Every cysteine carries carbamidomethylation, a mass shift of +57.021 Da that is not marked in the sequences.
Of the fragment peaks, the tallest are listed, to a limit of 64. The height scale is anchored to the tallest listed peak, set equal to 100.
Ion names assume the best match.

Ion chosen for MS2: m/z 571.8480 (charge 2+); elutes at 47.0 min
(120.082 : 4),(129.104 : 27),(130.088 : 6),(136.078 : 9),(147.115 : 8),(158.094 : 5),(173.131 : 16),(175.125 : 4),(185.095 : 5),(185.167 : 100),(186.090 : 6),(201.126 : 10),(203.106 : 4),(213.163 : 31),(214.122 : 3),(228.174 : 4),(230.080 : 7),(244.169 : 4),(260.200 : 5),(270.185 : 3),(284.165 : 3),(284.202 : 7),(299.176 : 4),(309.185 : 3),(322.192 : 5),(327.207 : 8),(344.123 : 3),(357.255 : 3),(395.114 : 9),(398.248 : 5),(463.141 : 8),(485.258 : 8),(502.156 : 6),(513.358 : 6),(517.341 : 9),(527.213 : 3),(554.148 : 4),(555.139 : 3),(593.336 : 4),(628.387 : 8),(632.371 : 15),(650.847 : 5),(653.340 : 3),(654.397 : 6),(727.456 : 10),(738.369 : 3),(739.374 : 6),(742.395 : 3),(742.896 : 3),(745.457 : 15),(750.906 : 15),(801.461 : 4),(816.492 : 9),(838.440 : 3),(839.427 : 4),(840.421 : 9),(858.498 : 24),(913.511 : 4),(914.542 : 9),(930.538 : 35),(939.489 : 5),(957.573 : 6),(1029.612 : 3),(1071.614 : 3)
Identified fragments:
129.104: y1-H2O
130.088: y1-NH3
147.115: y1
158.094: internal NA-CO
173.131: internal SI-CO
185.167: a2
186.090: internal NA
201.126: internal SI
213.163: b2
214.122: internal VN
260.200: y2
299.176: internal NAI
327.207: b3
398.248: b4
517.341: y5
632.371: y6
745.457: y7
816.492: y8
913.511: y9-NH3
930.538: y9
1029.612: y10
What it could be: {"LVNAIDGSIIK": "fairly high"}
Modified residues: none | Chemical formula: C51H91N13O16 | Theoretical neutral mass: 1141.6707 Da | Matched intensity: 57% | Backbone bonds with an ion: 8 of 10 | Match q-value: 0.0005 | Order taken from the database: G7-I9

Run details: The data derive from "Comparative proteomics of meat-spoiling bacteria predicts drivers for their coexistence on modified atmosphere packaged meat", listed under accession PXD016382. The protein sample was treated with trypsin for digestion. The spectra come from Q Exactive HF-X, and fragmentation was by HCD.